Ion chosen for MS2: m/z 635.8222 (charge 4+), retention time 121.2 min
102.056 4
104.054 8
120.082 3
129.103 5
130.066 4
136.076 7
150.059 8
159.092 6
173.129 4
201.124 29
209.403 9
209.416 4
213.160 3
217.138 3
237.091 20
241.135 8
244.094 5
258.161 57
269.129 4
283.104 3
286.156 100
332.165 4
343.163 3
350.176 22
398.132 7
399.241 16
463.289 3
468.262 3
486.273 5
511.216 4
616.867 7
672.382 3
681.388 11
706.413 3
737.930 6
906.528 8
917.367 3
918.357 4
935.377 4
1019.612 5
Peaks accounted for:
463.289,y_4
706.413,y_6 +KD
906.528,y_8 +SL
1019.612,y_9 +I
616.867,y_12++ +GGV
681.388,y_13++ +E
737.930,y_14++ +I
935.377,b_8
129.103,y_1-H2O
672.382,y_13-H2O++
283.104,b_3-H2O
398.132,b_4-H2O
511.216,b_5-H2O
917.367,b_8-H2O
918.357,b_8-NH3
102.056,a_1
244.094,int EGG
343.163,int NDL
104.054,imm M
136.076,imm Y
Putative IDs:
#1 EGNDLYNEMIEGGVISLKDKTSK (fairly confident)
Modifications: none
Formula: C108H178N28O40S
Calculated monoisotopic mass: 2539.2476 Da
Matched intensity: 25%
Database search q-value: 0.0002
Measured neutral mass: 2539.260 Da
Order taken from the database: E1-E8, G12-V14, S16-L17, K18-D19, K20-K23

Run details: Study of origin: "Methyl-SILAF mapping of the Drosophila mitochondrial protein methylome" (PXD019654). This one is from Drosophila melanogaster. Digest: trypsin. Dissociation method: HCD.